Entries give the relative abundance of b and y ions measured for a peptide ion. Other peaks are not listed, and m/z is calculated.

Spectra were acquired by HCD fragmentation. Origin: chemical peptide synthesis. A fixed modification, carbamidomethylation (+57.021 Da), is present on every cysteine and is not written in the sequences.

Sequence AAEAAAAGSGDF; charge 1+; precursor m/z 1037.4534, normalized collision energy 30
143.081  18 b2
272.124  47 b3
343.161  61 b4
414.198  73 b5
425.167  7 y4
482.188  16 y5
485.235  100 b6
553.225  25 y6
556.273  26 b7
613.294  19 b8
624.262  16 y7

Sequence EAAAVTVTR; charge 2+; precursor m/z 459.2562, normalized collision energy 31
175.119  10 y1
201.087  18 b2
272.124  9 b3
276.167  9 y2
375.235  13 y3
476.283  100 y4
575.351  66 y5
646.388  47 y6
717.425  43 y7
788.462  4 y8

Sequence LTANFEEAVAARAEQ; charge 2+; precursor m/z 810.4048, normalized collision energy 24
147.076  16 y1
215.139  23 b2
276.119  6 y2
286.176  3 b3
347.156  10 y3
400.219  20 b4
503.257  34 y4
547.287  21 b5
574.294  43 y5
637.330  7 b12++
645.331  100 y6
667.820  2 y12++
672.849  6 b13++
676.330  10 b6
703.339  7 y13++
737.370  31 b14++
744.400  51 y7
753.863  4 y14++
805.373  9 b7
815.437  51 y8
876.410  11 b8
944.480  46 y9
975.478  15 b9
1046.515  9 b10
1073.522  62 y10
1117.552  5 b11
1220.591  30 y11
1273.654  12 b12
1334.634  19 y12
1344.691  5 b13
1405.671  19 y13
1473.733  7 b14
1506.718  2 y14

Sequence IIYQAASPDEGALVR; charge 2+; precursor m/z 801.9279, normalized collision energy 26
175.119  5 y1
227.175  36 b2
274.187  3 y2
387.271  3 y3
390.239  10 b3
428.730  4 y8++
472.246  2 y9++
515.330  8 y5
518.297  10 b4
589.334  16 b5
607.312  5 y12++
644.373  13 y6
660.372  9 b6
688.844  18 y13++
747.404  6 b7
759.400  3 y7
856.452  100 y8
943.484  75 y9
1014.521  80 y10
1085.559  73 y11
1213.617  18 y12
1376.680  23 y13

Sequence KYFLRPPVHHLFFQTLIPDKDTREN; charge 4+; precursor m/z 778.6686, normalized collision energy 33
133.061  13 y1
292.166  6 b2
381.691  12 y6++
418.204  3 y3
425.908  2 b10+++
439.204  7 y7++
463.603  3 b11+++
487.731  99 y8++
512.626  5 b12+++
519.252  54 y4
544.273  7 y9++
552.318  6 b4
561.649  6 b13+++
569.830  7 b9++
604.335  20 b14+++
634.279  16 y5
638.018  13 b15+++
638.359  38 b10++
651.338  2 y11++
658.674  3 y16+++
675.712  2 b16+++
694.901  26 b11++
708.419  9 b5
762.374  27 y6
768.435  23 b12++
841.970  19 b13++
862.436  6 y14++
877.401  13 y7
905.999  16 b14++
940.836  2 y23+++
956.523  17 b15++
974.454  100 y8
987.508  2 y16++
995.191  2 y24+++
1001.593  5 b8
1013.065  18 b16++
1069.607  6 b17++
1087.538  9 y9
1138.652  10 b9
1200.622  3 y10

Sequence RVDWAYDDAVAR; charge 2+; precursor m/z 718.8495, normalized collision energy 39
175.119  84 y1
246.156  11 y2
256.177  9 b2
371.204  100 b3
416.262  91 y4
531.289  45 y5
557.283  8 b4
628.320  22 b5
646.315  11 y6
791.383  10 b6
809.379  7 y7
880.416  19 y8
906.410  33 b7
1021.437  71 b8
1066.495  45 y9
1092.474  21 b9
1191.543  9 b10
1280.591  9 y11